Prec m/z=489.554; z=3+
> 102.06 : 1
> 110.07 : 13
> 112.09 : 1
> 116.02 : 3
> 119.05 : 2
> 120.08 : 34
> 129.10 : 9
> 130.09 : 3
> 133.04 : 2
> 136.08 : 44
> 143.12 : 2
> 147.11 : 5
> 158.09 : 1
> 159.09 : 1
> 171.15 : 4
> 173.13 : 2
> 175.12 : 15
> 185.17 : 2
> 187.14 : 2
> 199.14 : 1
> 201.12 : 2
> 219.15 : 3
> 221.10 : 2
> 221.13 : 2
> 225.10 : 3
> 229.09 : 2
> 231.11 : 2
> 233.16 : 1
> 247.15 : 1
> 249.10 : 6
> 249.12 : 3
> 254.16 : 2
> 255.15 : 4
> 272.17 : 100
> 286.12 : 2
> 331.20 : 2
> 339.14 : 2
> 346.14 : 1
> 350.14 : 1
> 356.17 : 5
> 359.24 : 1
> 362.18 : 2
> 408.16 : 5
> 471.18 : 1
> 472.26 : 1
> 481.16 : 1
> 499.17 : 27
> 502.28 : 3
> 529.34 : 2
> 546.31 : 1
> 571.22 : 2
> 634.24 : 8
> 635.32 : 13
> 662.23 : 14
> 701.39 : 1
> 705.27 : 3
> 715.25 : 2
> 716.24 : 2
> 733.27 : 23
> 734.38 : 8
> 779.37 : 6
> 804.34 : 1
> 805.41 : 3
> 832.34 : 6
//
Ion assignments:
- y2, 272.17
- Y immonium, 136.08
- F immonium, 120.08
- b4, 499.17
- b6, 733.27
- y1, 175.12
- b5, 662.23
- y5, 635.32
- H immonium, 110.07
- y6, 734.38
- a5, 634.24
- b7, 832.34
- b7-17^2, 408.16
- y2-17, 255.15
- int. FT, 249.12
- b2, 225.10
- int. VF-28, 219.15
- int. FT-28, 221.13
- C(cam) immonium, 133.04
- b3, 339.14
- y2-18, 254.16
- b6-18, 715.25
- b6-17, 716.24
- int. FT-18, 231.11
- int. VF, 247.15
- a4, 471.18
- y1-17, 158.09
- a7, 804.34
- R-17 immonium, 112.09
- b4-18, 481.16
Suggested sequence: HSNC(+57.02)YAVFTDPR (confidence 0.99)
Monoisotopic mass: 1465.6408 Da | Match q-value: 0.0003 | Observed mass: 1465.640 Da | Order taken from the database: H1-S2, F8-D10

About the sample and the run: The specimen is from Nematostella vectensis. Proteins were digested with trypsin. The mass spectrometer was Q Exactive. Where isotope peaks gave a fragment's charge, it was converted to its singly charged m/z.